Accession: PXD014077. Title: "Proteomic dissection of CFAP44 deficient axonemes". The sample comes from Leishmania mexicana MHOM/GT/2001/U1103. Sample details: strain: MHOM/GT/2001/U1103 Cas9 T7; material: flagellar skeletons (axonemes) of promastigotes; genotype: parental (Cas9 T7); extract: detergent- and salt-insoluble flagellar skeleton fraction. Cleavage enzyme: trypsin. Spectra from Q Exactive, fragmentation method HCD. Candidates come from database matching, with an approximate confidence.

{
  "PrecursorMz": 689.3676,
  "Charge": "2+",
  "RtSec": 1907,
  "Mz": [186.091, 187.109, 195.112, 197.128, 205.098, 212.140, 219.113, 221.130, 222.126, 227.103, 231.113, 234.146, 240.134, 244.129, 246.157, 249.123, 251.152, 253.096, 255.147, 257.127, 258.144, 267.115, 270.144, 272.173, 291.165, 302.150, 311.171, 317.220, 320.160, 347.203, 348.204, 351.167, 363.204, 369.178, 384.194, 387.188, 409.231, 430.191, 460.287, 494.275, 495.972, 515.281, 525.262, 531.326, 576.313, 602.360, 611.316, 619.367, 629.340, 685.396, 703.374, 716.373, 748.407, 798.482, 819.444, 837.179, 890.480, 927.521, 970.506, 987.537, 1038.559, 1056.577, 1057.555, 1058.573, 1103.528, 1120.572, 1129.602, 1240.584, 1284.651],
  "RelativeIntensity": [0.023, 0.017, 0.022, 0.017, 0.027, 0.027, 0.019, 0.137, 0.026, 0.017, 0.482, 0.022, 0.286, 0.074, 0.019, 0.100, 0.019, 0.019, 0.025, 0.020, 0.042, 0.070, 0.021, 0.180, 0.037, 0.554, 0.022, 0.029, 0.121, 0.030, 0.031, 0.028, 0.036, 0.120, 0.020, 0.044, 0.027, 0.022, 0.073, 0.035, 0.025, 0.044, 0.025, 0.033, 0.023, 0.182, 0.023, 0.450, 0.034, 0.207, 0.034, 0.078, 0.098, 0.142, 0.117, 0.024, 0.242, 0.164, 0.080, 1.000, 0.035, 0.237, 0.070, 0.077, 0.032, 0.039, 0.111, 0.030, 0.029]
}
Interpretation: FTAAPAAEPLHPR, 99%
Elemental formula: C63H96N18O17
Calculated mass: 1376.7201 Da
Mass error: +0.4 ppm
Matched intensity: 67%
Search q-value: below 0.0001
Protein match: Aldehyde dehydrogenase (LMXM_29_2900, E9B163)
Protein positions: 47-59
Species: Leishmania mexicana
Measured neutral mass: 1376.721 Da
Fragment ions: [(272.173, "y2"), (409.231, "y3"), (619.367, "y5"), (748.407, "y6"), (819.444, "y7"), (890.480, "y8"), (987.537, "y9"), (494.275, "y9 2+"), (1058.573, "y10"), (1129.602, "y11"), (249.123, "b2"), (320.160, "b3"), (255.147, "y2-NH3"), (970.506, "y9-NH3"), (231.113, "b2-H2O"), (302.150, "b3-H2O"), (221.130, "a2"), (227.103, "int. EP"), (240.134, "int. AAP"), (244.129, "int. TAA"), (251.152, "int. LH"), (311.171, "int. AAPA"), (348.204, "int. PLH"), (369.178, "int. PAAE")]